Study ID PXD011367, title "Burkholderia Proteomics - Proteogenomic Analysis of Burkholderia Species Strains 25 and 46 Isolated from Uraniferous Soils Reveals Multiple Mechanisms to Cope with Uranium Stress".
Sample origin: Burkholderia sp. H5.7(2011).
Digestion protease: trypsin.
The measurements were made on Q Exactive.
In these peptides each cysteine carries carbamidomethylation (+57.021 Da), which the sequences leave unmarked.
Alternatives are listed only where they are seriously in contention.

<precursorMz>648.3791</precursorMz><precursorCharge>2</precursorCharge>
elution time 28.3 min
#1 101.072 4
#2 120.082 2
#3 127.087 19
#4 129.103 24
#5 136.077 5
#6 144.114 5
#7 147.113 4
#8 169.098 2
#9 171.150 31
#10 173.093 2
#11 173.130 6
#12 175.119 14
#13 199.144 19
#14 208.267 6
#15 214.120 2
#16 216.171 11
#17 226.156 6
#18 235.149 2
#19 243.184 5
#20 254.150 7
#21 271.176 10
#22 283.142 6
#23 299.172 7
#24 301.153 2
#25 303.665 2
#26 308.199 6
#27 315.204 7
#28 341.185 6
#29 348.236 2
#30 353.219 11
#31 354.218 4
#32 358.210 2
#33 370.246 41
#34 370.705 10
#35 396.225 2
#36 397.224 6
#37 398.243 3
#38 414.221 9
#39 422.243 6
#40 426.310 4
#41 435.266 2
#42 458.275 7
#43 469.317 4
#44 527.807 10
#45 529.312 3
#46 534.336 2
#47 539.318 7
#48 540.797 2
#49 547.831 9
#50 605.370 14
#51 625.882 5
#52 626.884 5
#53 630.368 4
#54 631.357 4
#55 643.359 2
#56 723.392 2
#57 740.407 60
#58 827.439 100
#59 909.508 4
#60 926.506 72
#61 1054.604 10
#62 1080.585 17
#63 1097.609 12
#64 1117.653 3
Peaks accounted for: 175.119 (y1) | 458.275 (y4) | 529.312 (y5) | 643.359 (y6) | 740.407 (y7) | 370.705 (y7++) | 827.439 (y8) | 414.221 (y8++) | 926.506 (y9) | 1097.609 (y10) | 199.144 (b2) | 370.246 (b3) | 469.317 (b4) | 354.218 (y3-NH3) | 1080.585 (y10-NH3) | 540.797 (y10-NH3++) | 353.219 (b3-NH3) | 539.318 (b5-NH3) | 171.150 (a2) | 243.184 (int(VK(+43.01)-CO)) | 271.176 (int(VK(+43.01))) | 283.142 (int(PNA)) | 358.210 (int(K(+43.01)VS))
First choice: VVK(+43.01)VSPNASPVR (confidence 90%)
Modifications: carbamylation on K3
Molecular formula: C56H98N18O17
Mass error: +6.1 ppm
Matched intensity: 66%
Cleavages seen: 8 of 11
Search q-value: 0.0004
Precursor neutral mass: 1294.744 Da